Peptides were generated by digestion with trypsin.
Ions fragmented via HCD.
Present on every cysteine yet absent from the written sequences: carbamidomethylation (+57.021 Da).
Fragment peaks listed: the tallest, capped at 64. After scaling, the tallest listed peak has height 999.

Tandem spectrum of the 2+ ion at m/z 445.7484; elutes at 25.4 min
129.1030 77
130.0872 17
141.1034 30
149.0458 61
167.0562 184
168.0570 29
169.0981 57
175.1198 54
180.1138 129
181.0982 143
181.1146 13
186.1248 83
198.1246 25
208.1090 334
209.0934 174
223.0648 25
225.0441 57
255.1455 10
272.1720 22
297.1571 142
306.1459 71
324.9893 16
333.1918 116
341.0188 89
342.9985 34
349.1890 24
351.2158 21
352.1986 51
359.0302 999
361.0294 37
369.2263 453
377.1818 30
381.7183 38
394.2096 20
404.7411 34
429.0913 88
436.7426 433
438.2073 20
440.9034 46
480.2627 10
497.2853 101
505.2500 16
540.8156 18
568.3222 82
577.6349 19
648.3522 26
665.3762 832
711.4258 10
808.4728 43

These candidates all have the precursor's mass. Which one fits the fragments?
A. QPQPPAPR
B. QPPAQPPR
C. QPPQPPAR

B

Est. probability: 99%
Labelled peaks:
141.1034	internal PA-CO
169.0981	internal PA
175.1198	y1
198.1246	a2
208.1090	b2-H2O
209.0934	b2-NH3
255.1455	y2-NH3
272.1720	y2
297.1571	internal PAQ
306.1459	b3-NH3
333.1918	y6(2+)
351.2158	y3-H2O
352.1986	y3-NH3
369.2263	y3
377.1818	b4-NH3
381.7183	y7(2+)
394.2096	b4
436.7426	p-H2O(2+)
480.2627	y4-NH3
497.2853	y4
568.3222	y5
648.3522	y6-NH3
665.3762	y6